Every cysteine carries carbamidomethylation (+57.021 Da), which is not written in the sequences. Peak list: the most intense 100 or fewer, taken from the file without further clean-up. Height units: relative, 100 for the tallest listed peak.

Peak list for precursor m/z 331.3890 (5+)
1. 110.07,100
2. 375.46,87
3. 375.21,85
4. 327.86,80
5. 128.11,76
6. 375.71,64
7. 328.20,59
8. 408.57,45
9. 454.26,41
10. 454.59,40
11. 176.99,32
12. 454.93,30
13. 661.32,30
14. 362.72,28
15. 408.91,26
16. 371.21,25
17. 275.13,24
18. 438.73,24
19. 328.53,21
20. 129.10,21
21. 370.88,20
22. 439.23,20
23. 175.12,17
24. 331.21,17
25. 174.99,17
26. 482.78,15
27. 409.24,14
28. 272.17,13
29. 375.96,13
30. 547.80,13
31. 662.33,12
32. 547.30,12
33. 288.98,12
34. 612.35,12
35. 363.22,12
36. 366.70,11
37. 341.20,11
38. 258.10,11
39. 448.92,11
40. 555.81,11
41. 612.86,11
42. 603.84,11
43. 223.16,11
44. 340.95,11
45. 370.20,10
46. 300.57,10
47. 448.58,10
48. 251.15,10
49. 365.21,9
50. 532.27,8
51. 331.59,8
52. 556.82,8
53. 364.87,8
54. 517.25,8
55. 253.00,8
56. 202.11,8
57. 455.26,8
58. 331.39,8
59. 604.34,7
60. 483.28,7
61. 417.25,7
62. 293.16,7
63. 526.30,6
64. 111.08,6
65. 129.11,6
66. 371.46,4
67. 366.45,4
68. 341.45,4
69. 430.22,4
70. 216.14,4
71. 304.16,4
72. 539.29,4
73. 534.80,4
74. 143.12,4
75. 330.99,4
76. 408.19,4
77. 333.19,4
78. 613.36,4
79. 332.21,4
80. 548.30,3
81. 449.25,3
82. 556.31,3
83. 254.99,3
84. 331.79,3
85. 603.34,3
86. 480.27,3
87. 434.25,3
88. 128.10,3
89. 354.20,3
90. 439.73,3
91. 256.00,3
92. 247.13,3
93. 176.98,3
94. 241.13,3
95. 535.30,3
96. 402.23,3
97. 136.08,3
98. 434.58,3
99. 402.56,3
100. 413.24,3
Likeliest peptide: [Acetyl]-IHHLETRPAQRPR
P(correct): 99%
Modified residues: acetylation on the N-terminus | Calculated monoisotopic mass: 1651.9019 Da | Error: +4.1 ppm | Matched intensity: 56% | Species: Homo sapiens | Order taken from the database: I1-H2, T6-R7, P8-R11
Peak annotations: 175.12 y1, 272.17 y2, 362.72 y6++, 327.86 y8+++, 555.81 y9++, 370.88 y9+++, 612.35 y10++, 408.57 y10+++, 454.26 y11+++, 293.16 b2, 430.22 b3, 354.20 y6-NH3++, 482.78 y8-NH3++, 547.30 y9-NH3++, 603.84 y10-NH3++, 128.11 a1, 402.23 a3, 331.39 parent^5, 223.16 internal-HL-CO, 247.13 internal-HH-CO, 251.15 internal-HL, 275.13 internal-HH, 517.25 internal-HHLE, 110.07 imm. H, 111.08 imm. H iso1, 129.11 a1 iso1, 328.20 y8+++ iso1, 328.53 y8+++ iso2, 331.59 parent^5 iso1, 331.79 parent^5 iso2, 363.22 y6++ iso1, 371.21 y9+++ iso1, 408.91 y10+++ iso1, 409.24 y10+++ iso2, 454.59 y11+++ iso1, 454.93 y11+++ iso2, 455.26 y11+++ iso3, 483.28 y8-NH3++ iso1, 547.80 y9-NH3++ iso1, 548.30 y9-NH3++ iso2, 556.31 y9++ iso1, 604.34 y10-NH3++ iso1, 612.86 y10++ iso1, 613.36 y10++ iso2

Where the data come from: This one is from Homo sapiens. The protease used was trypsin. Peptides were fragmented with HCD.